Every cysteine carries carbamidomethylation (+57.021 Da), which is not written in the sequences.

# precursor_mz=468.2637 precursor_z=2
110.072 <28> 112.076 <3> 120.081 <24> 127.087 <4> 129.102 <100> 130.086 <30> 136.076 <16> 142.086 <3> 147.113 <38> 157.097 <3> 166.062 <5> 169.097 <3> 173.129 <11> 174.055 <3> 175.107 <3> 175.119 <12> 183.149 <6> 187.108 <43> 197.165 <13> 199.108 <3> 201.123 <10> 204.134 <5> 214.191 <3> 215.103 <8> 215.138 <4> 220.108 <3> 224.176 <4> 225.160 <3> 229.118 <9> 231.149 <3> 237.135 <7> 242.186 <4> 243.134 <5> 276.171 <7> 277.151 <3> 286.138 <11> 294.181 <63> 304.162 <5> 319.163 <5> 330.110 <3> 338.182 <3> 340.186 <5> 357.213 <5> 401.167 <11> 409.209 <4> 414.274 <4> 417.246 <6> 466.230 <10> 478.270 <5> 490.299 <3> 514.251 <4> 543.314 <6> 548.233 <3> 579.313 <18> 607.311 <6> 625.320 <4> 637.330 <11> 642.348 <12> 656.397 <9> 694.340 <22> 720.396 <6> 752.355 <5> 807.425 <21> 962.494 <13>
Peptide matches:
1) KLDLGDFK (50%)
2) KIDLGDFK (50%)
Neutral mass: 934.513 Da
Peak labels (first sequence):
y1-H2O	129.102
y2	294.181
y1	147.113
y1-NH3	130.086
imm. F	120.081
y6	694.340
y7	807.425
y5	579.313
b6	642.348
int DLG	286.138
int DLGD	401.167
y4	466.230
y2-H2O	276.171
b3	357.213
b3-NH3	340.186
b6-NH3	625.320
b2-H2O	224.176
y3	409.209
b2	242.186
a2	214.191
b2-NH3	225.160
y2-NH3	277.151

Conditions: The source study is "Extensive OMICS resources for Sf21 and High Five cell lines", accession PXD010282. Species listed for the study: Spodoptera frugiperda and Trichoplusia ni. The sample: strain: Sf21; material: cells; extract: tryptic peptides, high pH reversed-phase prefractionated; method: MaxQuant Andromeda peak list, HCD FTMS. The digesting enzyme was trypsin. The peak lists were processed by MaxQuant, which moves fragments of known charge to their 1+ m/z.